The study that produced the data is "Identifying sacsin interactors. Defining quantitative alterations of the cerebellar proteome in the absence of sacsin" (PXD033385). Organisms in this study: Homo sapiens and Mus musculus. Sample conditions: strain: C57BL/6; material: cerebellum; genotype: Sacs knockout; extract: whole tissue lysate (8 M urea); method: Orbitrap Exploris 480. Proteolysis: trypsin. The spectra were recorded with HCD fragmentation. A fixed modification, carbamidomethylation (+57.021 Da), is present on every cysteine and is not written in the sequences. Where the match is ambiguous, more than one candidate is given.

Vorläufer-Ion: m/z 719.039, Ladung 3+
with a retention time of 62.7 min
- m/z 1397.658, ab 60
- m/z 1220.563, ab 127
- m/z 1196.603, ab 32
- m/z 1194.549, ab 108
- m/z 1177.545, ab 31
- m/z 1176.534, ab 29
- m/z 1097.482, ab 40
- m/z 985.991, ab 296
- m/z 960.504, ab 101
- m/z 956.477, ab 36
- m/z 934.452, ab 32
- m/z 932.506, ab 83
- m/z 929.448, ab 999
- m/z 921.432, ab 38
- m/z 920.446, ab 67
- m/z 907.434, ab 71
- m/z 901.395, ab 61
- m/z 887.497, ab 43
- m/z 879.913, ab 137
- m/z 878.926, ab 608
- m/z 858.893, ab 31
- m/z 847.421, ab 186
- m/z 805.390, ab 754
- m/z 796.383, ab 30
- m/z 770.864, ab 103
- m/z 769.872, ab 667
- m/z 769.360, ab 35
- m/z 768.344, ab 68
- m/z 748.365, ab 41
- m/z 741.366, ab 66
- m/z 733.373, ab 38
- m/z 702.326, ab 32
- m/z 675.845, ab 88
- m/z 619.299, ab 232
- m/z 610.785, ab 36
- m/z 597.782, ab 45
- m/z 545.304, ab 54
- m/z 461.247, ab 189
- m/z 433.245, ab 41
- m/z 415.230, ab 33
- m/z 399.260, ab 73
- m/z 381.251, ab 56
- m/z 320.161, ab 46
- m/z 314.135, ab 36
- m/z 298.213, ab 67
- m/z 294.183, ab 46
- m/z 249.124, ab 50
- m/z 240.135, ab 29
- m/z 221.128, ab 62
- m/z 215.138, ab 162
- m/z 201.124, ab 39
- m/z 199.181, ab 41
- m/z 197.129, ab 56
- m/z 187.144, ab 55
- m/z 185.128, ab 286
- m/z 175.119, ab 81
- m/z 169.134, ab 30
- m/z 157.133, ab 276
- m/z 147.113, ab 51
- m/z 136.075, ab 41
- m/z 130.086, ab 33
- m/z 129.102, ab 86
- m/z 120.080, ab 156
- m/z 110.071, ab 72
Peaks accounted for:
m/z 929.448: y17(2+)
m/z 805.390: y15(2+)
m/z 769.872: y14(2+)
m/z 878.926: y16(2+)
m/z 985.991: y18(2+)
m/z 185.128: b2
m/z 157.133: a2
m/z 619.299: y11(2+)
m/z 461.247: y4
m/z 215.138: int(IT)
m/z 120.080: imm. F
m/z 1220.563: y11-NH3
m/z 675.845: y12(2+)
m/z 175.119: y1
m/z 399.260: b4
m/z 298.213: b3
m/z 920.446: y17-H2O(2+)
m/z 741.366: y13(2+)
m/z 221.128: int(TF-CO)
m/z 381.251: b4-H2O
m/z 197.129: int(IT-H2O)
m/z 187.144: int(IT-CO)
m/z 249.124: int(TF)
m/z 320.161: int(TFA)
m/z 136.075: imm. Y
m/z 433.245: int(ITFA)
m/z 610.785: y11-NH3(2+)
m/z 796.383: y15-H2O(2+)
Match: ALITFAGMIPYRTSGDTNAR (0.99)
Elemental formula: C94H151N27O29S | Calculated mass: 2154.0892 Da | Share of listed intensity explained: 74% | Backbone bonds with an ion: 10 of 19 | Source protein: Nuclear pore complex protein Nup93 (Nup93, Q8BJ71) | Location: 791-810 | Measured neutral mass: 2154.095 Da